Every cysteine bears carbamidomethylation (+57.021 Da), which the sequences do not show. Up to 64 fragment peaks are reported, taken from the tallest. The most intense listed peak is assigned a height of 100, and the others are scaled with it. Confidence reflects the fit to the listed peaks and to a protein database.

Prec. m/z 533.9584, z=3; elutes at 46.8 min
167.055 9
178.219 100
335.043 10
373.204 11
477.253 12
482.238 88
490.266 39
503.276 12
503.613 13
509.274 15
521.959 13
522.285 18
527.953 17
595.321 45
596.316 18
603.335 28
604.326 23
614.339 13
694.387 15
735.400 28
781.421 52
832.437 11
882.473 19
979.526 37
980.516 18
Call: QK(+114.04)IHPTSVISGYR (confidence 0.99)
Modifications: a diglycine remnant of ubiquitin on K2 | Chemical formula: C70H114N22O21 | Error: +0.3 ppm | From protein: T-complex protein 1 subunit alpha (TCP1, P17987) | Residues: 110-122 | Organism: Homo sapiens | Order taken from the database: Q1-H4, G11-R13
Assigned peaks: y4 = 482.238 | y7 = 781.421 | y5 = 595.321 | y9++ = 490.266 | y9 = 979.526 | b10++ = 603.335 | b4-NH3 = 604.326 | y8 = 882.473 | precursor-H2O+++ = 527.953 | y6 = 694.387 | b8++ = 503.276

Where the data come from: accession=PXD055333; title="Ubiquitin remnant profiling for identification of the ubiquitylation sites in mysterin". The sample was taken from Homo sapiens. The sample: strain: HEK293T; material: cells; extract: K-ε-GG ubiquitin remnant peptide enrichment. Protein cleavage by trypsin. The measurements used Orbitrap Fusion Lumos as the mass spectrometer and HCD for fragmentation.